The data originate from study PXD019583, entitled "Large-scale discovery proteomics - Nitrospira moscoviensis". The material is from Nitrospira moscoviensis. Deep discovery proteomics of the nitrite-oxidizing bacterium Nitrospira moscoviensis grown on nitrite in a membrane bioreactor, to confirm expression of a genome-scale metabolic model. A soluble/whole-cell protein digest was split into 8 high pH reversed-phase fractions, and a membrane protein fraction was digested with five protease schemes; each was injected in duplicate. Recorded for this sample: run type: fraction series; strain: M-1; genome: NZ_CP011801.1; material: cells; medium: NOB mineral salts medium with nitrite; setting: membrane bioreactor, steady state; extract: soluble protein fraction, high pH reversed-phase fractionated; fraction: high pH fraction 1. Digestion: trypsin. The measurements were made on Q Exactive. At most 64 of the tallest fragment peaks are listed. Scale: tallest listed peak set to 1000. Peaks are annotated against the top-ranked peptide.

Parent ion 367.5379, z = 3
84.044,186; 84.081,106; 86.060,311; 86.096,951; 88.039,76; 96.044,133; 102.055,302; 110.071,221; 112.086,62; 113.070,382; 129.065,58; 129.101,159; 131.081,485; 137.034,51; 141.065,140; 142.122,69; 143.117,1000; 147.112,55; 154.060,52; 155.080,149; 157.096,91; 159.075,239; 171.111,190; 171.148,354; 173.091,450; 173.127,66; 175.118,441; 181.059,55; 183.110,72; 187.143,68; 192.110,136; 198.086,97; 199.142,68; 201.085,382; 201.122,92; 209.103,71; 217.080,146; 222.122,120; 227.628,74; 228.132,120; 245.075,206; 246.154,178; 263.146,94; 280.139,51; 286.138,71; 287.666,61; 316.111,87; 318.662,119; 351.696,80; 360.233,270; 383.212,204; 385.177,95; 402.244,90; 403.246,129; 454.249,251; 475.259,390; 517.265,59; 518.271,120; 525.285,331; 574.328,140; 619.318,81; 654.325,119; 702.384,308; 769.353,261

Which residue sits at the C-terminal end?
R (arginine).

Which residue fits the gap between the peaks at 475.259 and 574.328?
The spacing comes out at 99.069. That corresponds to valine (V), residue mass 99.068.

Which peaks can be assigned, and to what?
m/z 84.04: Imm-E-H2O
m/z 84.08: Imm-K-NH3
m/z 102.06: Imm-E
m/z 112.09: Imm-R-NH3
m/z 173.09: a2+
m/z 175.12: y1+
m/z 201.09: b2+
m/z 228.13: VGA internal
m/z 286.14: AVN[Deamidated] internal
m/z 287.67: y5++
m/z 351.70: y7++
m/z 360.23: y3+
m/z 475.26: y4+
m/z 574.33: y5+
m/z 702.38: y7+

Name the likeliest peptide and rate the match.
AEVVGAVN[Deamidated]GKR 0.99

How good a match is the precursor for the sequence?
The error is -6.1 ppm, given a calculated m/z of 367.5401.

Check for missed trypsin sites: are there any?
Number missed: 1, directly after K10.